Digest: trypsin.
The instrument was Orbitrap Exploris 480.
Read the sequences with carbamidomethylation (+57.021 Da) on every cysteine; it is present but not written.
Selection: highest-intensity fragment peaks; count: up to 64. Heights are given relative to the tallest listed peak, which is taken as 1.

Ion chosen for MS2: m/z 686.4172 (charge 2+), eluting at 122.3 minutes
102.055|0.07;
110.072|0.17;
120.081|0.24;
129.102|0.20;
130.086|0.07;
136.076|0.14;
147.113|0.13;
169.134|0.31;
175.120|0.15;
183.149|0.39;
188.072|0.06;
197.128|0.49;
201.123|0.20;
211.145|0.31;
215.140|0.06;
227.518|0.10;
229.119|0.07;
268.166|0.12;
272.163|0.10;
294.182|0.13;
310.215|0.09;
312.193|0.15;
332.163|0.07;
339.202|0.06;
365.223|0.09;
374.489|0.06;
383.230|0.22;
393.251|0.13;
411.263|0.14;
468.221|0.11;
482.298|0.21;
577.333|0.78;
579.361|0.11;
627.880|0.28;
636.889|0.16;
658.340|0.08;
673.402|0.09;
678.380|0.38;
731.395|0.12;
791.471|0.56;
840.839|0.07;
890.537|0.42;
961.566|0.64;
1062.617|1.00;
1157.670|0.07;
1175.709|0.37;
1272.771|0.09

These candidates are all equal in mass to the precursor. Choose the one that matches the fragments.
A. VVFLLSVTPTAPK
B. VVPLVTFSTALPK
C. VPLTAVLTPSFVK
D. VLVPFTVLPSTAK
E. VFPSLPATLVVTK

VPLTAVLTPSFVK (C). The counts of b and y ions that match are 3 for A, 3 for B, 15 for C, 3 for D and 3 for E.

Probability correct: 99%
Identified fragments: 120.081 -> imm F, 129.102 -> y1-H2O, 130.086 -> y1-NH3, 147.113 -> y1, 169.134 -> a2, 183.149 -> int. PL-CO, 197.128 -> b2, 211.145 -> int. PL, 215.140 -> int. LT, 272.163 -> int. TAV, 294.182 -> int. PLT-H2O, 310.215 -> b3, 312.193 -> int. PLT, 332.163 -> int. PSF, 383.230 -> int. PLTA, 393.251 -> y3, 411.263 -> b4, 482.298 -> b5, 577.333 -> y5, 579.361 -> y11-H2O^2, 627.880 -> y12-H2O^2, 636.889 -> y12^2, 678.380 -> y6, 791.471 -> y7, 890.537 -> y8, 961.566 -> y9, 1062.617 -> y10, 1157.670 -> y11-H2O, 1175.709 -> y11, 1272.771 -> y12